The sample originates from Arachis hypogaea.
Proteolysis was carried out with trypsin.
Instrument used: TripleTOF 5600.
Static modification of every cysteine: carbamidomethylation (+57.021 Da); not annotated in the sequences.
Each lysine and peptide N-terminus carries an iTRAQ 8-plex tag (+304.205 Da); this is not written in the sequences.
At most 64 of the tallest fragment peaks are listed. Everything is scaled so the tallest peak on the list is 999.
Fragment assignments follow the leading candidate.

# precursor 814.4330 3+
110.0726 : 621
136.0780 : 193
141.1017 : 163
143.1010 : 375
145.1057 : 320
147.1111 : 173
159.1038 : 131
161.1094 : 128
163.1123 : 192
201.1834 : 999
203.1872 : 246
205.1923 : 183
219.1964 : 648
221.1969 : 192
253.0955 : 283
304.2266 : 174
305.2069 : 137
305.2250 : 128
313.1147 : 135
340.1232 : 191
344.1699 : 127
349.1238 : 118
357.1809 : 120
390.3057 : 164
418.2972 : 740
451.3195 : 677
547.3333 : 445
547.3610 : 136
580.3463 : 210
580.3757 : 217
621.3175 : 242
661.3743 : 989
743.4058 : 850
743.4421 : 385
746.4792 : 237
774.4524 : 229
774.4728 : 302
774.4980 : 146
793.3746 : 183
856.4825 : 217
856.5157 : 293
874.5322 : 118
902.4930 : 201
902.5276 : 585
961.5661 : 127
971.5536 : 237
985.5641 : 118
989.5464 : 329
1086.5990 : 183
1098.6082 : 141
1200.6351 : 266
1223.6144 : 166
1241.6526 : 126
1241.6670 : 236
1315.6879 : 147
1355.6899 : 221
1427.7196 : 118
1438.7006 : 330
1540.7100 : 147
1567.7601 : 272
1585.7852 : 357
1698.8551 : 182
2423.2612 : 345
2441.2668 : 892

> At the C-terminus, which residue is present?
K, lysine.

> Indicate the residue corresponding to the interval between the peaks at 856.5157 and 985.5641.
Spacing 129.0484 -> glutamate (E), residue mass 129.0426.

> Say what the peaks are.
y1 (451.3195) | y4 (856.5157) | y5 (985.5641) | y6 (1086.5990) | y7 (1200.6351) | y8 (1315.6879) | b1 (418.2972) | b2 (547.3333) | b3 (661.3743) | b4 (774.4728) | b5 (902.5276) | b6 (989.5464) | b8 (1241.6526) | b8^2+ (621.3175) | b9 (1355.6899) | b11 (1585.7852) | b12 (1698.8551) | b6-18 (971.5536) | b8-18 (1223.6144) | b10-18 (1438.7006) | b11-18 (1567.7601) | a1 (390.3057) | a5 (874.5322) | a6 (961.5661) | int(HD) (253.0955) | int(SHD) (340.1232) | int(ENL) (357.1809) | imm. H (110.0726) | imm. Y (136.0780)

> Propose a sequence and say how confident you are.
IENLQSHDNTEIYEK
Assignment confidence: confident, 99%
Alternatives: none close

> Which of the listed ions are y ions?
y1, y4, y5, y6, y7 and y8.

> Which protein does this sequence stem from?
IBB domain-containing protein (Ahy_A09g044801, A0A445BKU3), residues 473 to 487; the same sequence is also encoded elsewhere (other genes: 5).

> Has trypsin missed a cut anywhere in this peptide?
No site was missed.

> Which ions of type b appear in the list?
b1, b2, b3, b4, b5, b6, b8, b9, b11 and b12.